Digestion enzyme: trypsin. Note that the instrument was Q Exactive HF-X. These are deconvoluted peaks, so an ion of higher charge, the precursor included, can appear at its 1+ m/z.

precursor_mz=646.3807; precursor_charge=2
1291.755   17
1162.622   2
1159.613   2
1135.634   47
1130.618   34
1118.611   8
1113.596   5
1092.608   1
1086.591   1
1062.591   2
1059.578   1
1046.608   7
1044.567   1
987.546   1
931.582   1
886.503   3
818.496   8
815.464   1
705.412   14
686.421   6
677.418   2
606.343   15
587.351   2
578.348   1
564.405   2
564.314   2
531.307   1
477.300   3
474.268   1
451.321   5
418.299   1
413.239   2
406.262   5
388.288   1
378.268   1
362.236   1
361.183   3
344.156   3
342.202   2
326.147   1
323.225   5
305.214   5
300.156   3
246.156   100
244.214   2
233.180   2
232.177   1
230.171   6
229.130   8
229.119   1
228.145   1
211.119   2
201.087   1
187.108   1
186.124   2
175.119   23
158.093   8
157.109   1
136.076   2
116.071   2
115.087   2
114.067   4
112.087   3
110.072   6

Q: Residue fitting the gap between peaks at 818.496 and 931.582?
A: Spacing 113.086 -> leucine or isoleucine (L/I), residue mass 113.084.

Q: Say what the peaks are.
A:
- 175.12: y1
- 246.16: y2
- 361.18: y3
- 474.27: y4
- 587.35: y5
- 686.42: y6
- 815.46: y7
- 886.50: y8
- 406.26: b1
- 477.30: b2
- 606.34: b3
- 705.41: b4
- 818.50: b5
- 931.58: b6
- 1046.61: b7
- 157.11: y1-18
- 158.09: y1-17
- 228.15: y2-18
- 229.13: y2-17
- 344.16: y3-17
- 378.27: a1
- 578.35: a3
- 677.42: a4
- 1291.76: parent
- 201.09: AE internal
- 229.12: EV internal
- 300.16: AEV internal
- 342.20: EVL internal
- 413.24: AEVL internal
- 112.09: Imm-R-17
- 305.21: tag ion

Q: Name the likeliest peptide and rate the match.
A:
  (tmtpro)-TAEVLLDAR - 99%

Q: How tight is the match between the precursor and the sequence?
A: The m/z should be 646.3807 in theory, so the error is 0.0 ppm.

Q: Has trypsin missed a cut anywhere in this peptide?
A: It has none.